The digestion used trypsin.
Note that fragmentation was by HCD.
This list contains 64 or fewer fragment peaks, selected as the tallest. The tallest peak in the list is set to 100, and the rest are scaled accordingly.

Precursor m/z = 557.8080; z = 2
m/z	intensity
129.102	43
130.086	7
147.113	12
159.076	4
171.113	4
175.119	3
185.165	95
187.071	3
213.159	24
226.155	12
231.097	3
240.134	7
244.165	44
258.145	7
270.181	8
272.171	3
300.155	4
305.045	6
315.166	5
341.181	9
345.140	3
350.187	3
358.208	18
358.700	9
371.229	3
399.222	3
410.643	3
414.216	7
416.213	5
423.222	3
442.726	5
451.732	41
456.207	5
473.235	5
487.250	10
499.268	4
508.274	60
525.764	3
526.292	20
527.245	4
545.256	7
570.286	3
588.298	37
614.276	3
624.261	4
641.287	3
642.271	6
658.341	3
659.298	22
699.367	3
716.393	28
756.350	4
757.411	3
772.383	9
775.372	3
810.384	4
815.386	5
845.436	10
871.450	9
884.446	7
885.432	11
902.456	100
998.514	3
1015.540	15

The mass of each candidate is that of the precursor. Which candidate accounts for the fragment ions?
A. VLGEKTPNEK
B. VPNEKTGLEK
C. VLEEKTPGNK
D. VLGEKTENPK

D = VLGEKTENPK.

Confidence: 0.99
Fragment annotation: 147.113 is y1 | 244.165 is y2 | 358.208 is y3 | 487.250 is y4 | 588.298 is y5 | 716.393 is y6 | 358.700 is y6 2+ | 845.436 is y7 | 423.222 is y7 2+ | 902.456 is y8 | 451.732 is y8 2+ | 1015.540 is y9 | 508.274 is y9 2+ | 213.159 is b2 | 270.181 is b3 | 399.222 is b4 | 757.411 is b7 | 871.450 is b8 | 129.102 is y1-H2O | 130.086 is y1-NH3 | 226.155 is y2-H2O | 341.181 is y3-NH3 | 570.286 is y5-H2O | 699.367 is y6-NH3 | 350.187 is y6-NH3 2+ | 414.216 is y7-H2O 2+ | 884.446 is y8-H2O | 885.432 is y8-NH3 | 442.726 is y8-H2O 2+ | 998.514 is y9-NH3 | 499.268 is y9-H2O 2+ | 185.165 is a2 | 371.229 is a4 | 159.076 is int(GE-CO) | 171.113 is int(LG) | 187.071 is int(GE) | 231.097 is int(TE) | 240.134 is int(EK-H2O) | 258.145 is int(EK) | 300.155 is int(LGE) | 315.166 is int(GEK) | 345.140 is int(TEN) | 416.213 is int(GEKT) | 473.235 is int(KTEN)